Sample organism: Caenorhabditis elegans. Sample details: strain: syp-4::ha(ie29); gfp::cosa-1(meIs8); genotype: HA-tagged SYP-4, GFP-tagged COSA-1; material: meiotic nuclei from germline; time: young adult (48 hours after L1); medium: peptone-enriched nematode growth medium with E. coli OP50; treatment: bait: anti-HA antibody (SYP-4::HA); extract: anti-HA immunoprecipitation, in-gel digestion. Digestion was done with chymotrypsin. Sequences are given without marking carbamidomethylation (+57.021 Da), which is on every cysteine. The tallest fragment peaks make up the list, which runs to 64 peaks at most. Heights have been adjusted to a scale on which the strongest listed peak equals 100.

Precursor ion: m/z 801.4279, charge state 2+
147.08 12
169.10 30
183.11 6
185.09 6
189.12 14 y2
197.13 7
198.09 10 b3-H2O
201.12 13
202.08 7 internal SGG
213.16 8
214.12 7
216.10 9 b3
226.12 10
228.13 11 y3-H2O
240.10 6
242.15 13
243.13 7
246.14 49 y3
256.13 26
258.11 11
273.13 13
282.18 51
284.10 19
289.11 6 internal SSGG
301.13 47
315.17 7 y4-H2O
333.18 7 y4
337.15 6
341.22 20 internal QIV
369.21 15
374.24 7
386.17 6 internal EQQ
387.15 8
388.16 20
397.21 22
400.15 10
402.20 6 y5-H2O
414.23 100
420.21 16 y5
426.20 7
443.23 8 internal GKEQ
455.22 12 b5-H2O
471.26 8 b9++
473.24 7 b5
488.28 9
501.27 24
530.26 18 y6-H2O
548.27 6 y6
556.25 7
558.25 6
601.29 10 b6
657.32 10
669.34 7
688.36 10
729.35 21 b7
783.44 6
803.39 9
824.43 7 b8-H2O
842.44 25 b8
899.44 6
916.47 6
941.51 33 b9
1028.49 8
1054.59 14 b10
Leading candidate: GTGKEQQIVIQSSGGL, near certain
PTMs: none | Theoretical neutral mass: 1600.8420 Da | Share of listed intensity explained: 36% | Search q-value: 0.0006 | Species: Caenorhabditis elegans | Observed mass: 1600.841 Da